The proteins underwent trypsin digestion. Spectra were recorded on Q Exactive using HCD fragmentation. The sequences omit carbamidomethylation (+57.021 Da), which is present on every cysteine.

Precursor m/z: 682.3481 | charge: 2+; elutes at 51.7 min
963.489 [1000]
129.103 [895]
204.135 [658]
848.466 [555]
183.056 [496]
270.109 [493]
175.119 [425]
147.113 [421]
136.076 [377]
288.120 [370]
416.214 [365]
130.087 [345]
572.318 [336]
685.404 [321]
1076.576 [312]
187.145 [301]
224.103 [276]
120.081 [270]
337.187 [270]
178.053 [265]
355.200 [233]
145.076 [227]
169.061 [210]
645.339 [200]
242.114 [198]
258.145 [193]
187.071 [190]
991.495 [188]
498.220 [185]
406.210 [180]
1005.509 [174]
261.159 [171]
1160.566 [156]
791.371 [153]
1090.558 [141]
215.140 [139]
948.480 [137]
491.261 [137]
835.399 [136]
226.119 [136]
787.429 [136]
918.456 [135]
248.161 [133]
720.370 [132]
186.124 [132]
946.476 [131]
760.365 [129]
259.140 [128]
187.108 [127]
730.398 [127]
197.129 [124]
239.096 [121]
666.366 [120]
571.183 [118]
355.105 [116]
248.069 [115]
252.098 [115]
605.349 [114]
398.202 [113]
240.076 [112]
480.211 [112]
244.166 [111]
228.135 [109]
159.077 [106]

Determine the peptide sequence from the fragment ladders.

The precursor at m/z 682.3481, charge 2+, has a neutral mass of 1362.682 Da.

y series read C-terminus first; origin at water plus a proton (19.018):
y1 147.113: +128.095 = K
y2 204.135: +57.022 = G
y4 416.214: +212.079 = a mass that would fit D + P
y5 572.318: +156.104 = R
y6 685.404: +113.086 = L/I
y7 848.466: +163.062 = Y
y8 963.489: +115.023 = D
y9 1076.576: +113.087 = L/I
Difference between MH+ and the last y ion: 287.11 = a mass that would fit T + W

Stepping through the b ions from the N-terminus, beginning from a proton (1.007):
b? 187.071: +186.064 = a mass that would fit W, or A + D, or E + G
b? 288.120: +101.049 = T
b? 948.480: +660.360 = an open gap
b? 1160.566: +212.086 = a mass that would fit D + P
Between the last b ion and the whole peptide (MH+ - H2O): 185.11 = a mass that would fit G + K

Together the steps give [186.064]TLDYLR[212.086]GK, with each open stretch written as its mass. Any L could be I.

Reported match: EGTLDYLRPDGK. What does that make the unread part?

- EG: calculated 186.064, observed 186.064
- PD: calculated 212.080, observed 212.086
Whole peptide: calculated 1362.678 Da, measured 1362.682.

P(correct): 99%
Peak labels: {"129.103": "y(1)-H2O", "130.087": "y(1)-NH3", "136.076": "Imm-Y", "147.113": "y(1)", "159.077": "a(2)", "169.061": "b(2)-H2O", "186.124": "y(2)-H2O", "187.071": "b(2)", "187.108": "y(2)-NH3", "187.145": "int TL-CO", "197.129": "int TL-H2O", "204.135": "y(2)", "215.140": "int TL", "270.109": "b(3)-H2O", "288.120": "b(3)", "398.202": "y(4)-H2O", "416.214": "y(4)", "498.220": "b(5)-H2O", "572.318": "y(5)", "685.404": "y(6)", "848.466": "y(7)", "946.476": "y(8)-NH3", "948.480": "b(8)", "963.489": "y(8)", "1076.576": "y(9)", "1160.566": "b(10)"}